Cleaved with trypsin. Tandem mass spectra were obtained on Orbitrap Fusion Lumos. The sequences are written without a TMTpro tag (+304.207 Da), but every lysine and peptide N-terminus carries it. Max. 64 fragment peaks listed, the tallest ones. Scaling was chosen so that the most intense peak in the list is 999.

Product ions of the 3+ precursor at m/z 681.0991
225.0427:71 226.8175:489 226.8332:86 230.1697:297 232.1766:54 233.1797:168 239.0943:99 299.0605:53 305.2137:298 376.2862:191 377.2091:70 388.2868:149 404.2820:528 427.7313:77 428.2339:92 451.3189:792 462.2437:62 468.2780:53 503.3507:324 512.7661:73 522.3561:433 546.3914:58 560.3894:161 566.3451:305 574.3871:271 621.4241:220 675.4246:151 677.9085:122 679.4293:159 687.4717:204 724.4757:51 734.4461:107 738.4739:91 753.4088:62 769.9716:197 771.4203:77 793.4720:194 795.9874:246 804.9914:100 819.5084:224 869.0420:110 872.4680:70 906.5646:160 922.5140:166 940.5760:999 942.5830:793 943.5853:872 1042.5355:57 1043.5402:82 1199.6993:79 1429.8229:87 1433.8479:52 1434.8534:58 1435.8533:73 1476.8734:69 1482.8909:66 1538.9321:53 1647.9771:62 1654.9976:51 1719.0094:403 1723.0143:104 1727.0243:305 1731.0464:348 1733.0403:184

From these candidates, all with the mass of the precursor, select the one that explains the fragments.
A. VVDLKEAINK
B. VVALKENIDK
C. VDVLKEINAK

Choice B, VVALKENIDK. Match counts for b and y ions: 7 for A, 17 for B and 5 for C.

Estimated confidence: near certain
Fragment assignments: 305.2137 [whole tag], 376.2862 [a1+], 404.2820 [b1+], 451.3189 [y1+], 503.3507 [b2+], 546.3914 [a3+], 560.3894 [b5++], 566.3451 [y2+], 574.3871 [b3+], 675.4246 [precursor-NH3+++], 677.9085 [y6++], 679.4293 [y3+], 687.4717 [b4+], 734.4461 [y7++], 738.4739 [b8++], 769.9716 [y8++], 793.4720 [y4+], 795.9874 [b9++], 819.5084 [y9++], 922.5140 [y5+], 1538.9321 [y8+]